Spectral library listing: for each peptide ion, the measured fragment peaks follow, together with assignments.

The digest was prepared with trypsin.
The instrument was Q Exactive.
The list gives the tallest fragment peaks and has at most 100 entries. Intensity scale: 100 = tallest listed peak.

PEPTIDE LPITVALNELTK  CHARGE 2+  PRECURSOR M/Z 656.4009
102.055 24 imm(E)
103.055 2
110.072 9
112.076 4
113.568 4
120.081 100
129.102 64 y1-H2O+
130.087 9 y1-NH3+
136.076 37
147.113 19 y1+
157.133 10
159.092 10
173.093 5
173.129 6
175.119 8
183.150 68 a2+
187.144 7
199.181 4
201.123 15
211.145 42 b2+
215.139 9
217.082 4
228.134 5
229.119 5
233.165 13
235.108 22
244.094 11
248.160 5 y2+
263.102 4
272.161 7 int TVA
294.181 11 int PIT-H2O
303.009 4
312.192 9 int PIT
364.150 5
376.188 8
431.230 6
443.091 5
443.149 15
516.202 5
552.748 5
604.332 5 y5+
713.215 6
785.153 5
788.441 12 y7+
887.512 7 y8+
988.562 47 y9+
Assignment confidence: near certain, 99%

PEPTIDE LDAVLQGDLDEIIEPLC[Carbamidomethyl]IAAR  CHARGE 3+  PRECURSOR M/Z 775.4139
102.055 10 imm(E)
104.054 2
110.072 2
120.082 14
124.894 2
129.102 9
130.066 2
130.087 2
133.043 2 imm(C(cam))
136.076 3
143.118 8 int AV-CO
158.092 2 y1-NH3+
158.241 2
171.113 2 int AV
175.119 13 y1+
183.149 11 int PL-CO
186.088 2 int QG
201.124 4 a2+
211.144 4 int PL
215.139 5 int EI-CO
227.177 2 int II
229.119 13 b2+
234.209 2
242.151 2 int LQ
243.135 7 int EI
245.078 4 int DE
246.154 2 y2+
250.383 2
274.123 4 int LC[Carbamidomethyl]
275.206 2
286.139 4 int DAV
300.155 18 b3+
301.110 2
317.194 4 y3+
353.220 2
358.164 3
371.177 5 int PLC[Carbamidomethyl]
371.228 4 a4+
376.186 2
399.225 5 b4+
414.199 2 int LQGD
416.197 2 int C[Carbamidomethyl]IAA
430.278 5 y4+
443.668 5
484.256 2 int PLC[Carbamidomethyl]I
499.283 2
512.202 2
524.271 2
590.307 15 y5+
703.391 10 y6+
783.418 3 y7-NH3+
800.446 100 y7+
911.471 4 y8-H2O+
929.482 26 y8+
1022.520 4 b10-H2O+
1042.565 15 y9+
1169.561 4 b11+
1217.590 3
1434.233 3
1669.876 4
1670.311 3
Assignment confidence: near certain, 99%

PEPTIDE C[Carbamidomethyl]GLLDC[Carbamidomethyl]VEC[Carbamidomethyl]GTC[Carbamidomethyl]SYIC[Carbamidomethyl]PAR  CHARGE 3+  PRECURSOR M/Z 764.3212
102.056 25 imm(E)
115.087 5
116.017 16
116.072 5
120.082 31
127.050 15
129.102 17
130.066 8
133.043 85 a1+
133.060 6
136.076 77 imm(Y)
158.093 9 y1-NH3+
159.077 5 int GT
169.097 9 int PA
171.113 6 int GL
175.119 92 y1+
181.061 7
183.149 5
185.165 55
187.145 6
190.066 6 a2+
199.108 14
199.181 6 int LL-CO
201.124 12 int LD-CO
213.087 8
213.160 21
218.060 60 b2+
223.108 5
227.102 14
227.176 7 int LL
229.118 7 int LD
230.060 5 int C[Carbamidomethyl]S-H2O
232.111 9 int C[Carbamidomethyl]V-CO
235.108 4
248.071 6 int C[Carbamidomethyl]S
249.161 20 int YI-CO
257.124 10
260.106 5 int C[Carbamidomethyl]V
262.084 4 int TC[Carbamidomethyl]
272.069 5 int EC[Carbamidomethyl]-H2O
276.065 17 int DC[Carbamidomethyl]
277.156 4 int YI
284.125 10
290.082 4 int EC[Carbamidomethyl]
291.112 4
301.097 17 int C[Carbamidomethyl]GT-H2O
303.149 15 a3+
310.141 5
317.176 31
319.107 11 int C[Carbamidomethyl]GT
326.183 27 y3-NH3+
328.150 12
329.127 6 int C[Carbamidomethyl]PA
331.144 90 b3+
343.210 64 y3+
361.187 4
389.149 15 int LDC[Carbamidomethyl]
399.219 8
411.137 5
442.486 6
444.227 11 b4+
486.214 14 y4-NH3+
503.241 100 y4+
541.245 6 b5-H2O+
542.223 5
559.251 20 b5+
576.281 6
606.201 6
616.325 72 y5+
677.412 8
719.280 10 b6+
725.363 4
741.937 5
779.387 44 y6+
781.384 53
790.969 5
797.423 4
814.453 11
818.353 7 b7+
866.420 87 y7+
894.463 12
895.475 23
965.503 25
1010.428 4
1026.450 61 y8+
1112.578 5
1113.572 19
1127.494 8 y9+
1128.476 5
1139.692 19
1184.510 16 y10+
1199.596 5
1313.631 8
1314.660 36
1315.644 24
1326.537 8 y11-H2O+
1344.539 8 y11+
1455.570 6 y12-H2O+
1579.927 52
2124.223 5
Assignment confidence: near certain, 99%

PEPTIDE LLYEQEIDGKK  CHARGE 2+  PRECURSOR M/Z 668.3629
101.071 9 imm(Q)
105.914 2
110.072 4
119.049 4
120.081 15
129.102 54 y1-H2O+
130.087 14 y1-NH3+
136.076 100 imm(Y)
147.113 21 y1+
148.752 2
167.056 6
169.097 3
175.119 7
186.124 19 int GK
199.181 99 a2+
207.112 2
212.103 3
217.098 7
225.042 2
227.175 36 b2+
230.244 2
235.107 2
239.094 3
243.134 2 int EI
249.160 17 int LY-CO
258.108 13 int EQ
265.119 26 int YE-CO
277.153 4 int LY
278.116 2
283.139 12
285.010 3
293.113 16 int YE
299.062 4
301.151 5 int DGK
314.216 2 y3-H2O+
332.229 35 y3+
359.028 16
361.026 14
369.141 9 int EQE-H2O
387.153 3 int EQE
406.197 3 int LYE
421.173 7 int YEQ
429.245 3 y4-H2O+
444.058 4
447.255 22 y4+
468.202 4
479.187 15
486.220 3 int QEID
498.222 3
550.213 12 int YEQE
555.779 3
560.338 18 y5+
650.310 3
689.380 12 y6+
719.053 25
775.415 3
800.419 27 y7-NH3+
817.435 22 y7+
869.933 4
928.471 12 y8-H2O+
946.488 26 y8+
948.468 3
1109.547 50 y9+
Assignment confidence: near certain, 99%